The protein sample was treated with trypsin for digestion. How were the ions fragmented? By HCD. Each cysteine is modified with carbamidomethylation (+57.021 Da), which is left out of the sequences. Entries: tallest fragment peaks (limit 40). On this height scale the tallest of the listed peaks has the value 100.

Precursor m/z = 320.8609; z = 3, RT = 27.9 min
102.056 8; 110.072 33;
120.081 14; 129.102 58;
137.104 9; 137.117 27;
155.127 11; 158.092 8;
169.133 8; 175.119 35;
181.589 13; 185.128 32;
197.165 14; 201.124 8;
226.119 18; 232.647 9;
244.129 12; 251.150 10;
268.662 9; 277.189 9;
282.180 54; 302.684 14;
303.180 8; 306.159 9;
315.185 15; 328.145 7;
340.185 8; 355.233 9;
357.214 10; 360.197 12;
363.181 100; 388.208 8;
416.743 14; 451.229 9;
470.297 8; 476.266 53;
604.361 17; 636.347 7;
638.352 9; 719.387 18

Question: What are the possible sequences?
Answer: KLDKLGMR
Probability: 0.99
Next best: none found

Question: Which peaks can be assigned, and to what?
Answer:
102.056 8 [?]; 110.072 33 [?];
120.081 14 [?]; 129.102 58 [?];
137.104 9 [?]; 137.117 27 [?];
155.127 11 [?]; 158.092 8 [y1-NH3];
169.133 8 [?]; 175.119 35 [y1];
181.589 13 [?]; 185.128 32 [?];
197.165 14 [?]; 201.124 8 [?];
226.119 18 [?]; 232.647 9 [?];
244.129 12 [int DK]; 251.150 10 [?];
268.662 9 [?]; 277.189 9 [?];
282.180 54 [?]; 302.684 14 [y5++];
303.180 8 [?]; 306.159 9 [y2];
315.185 15 [prec-NH3+++]; 328.145 7 [?];
340.185 8 [b3-NH3]; 355.233 9 [?];
357.214 10 [b3]; 360.197 12 [y6++];
363.181 100 [y3]; 388.208 8 [?];
416.743 14 [y7++]; 451.229 9 [?];
470.297 8 [int LDKL]; 476.266 53 [y4];
604.361 17 [y5]; 636.347 7 [?];
638.352 9 [?]; 719.387 18 [y6]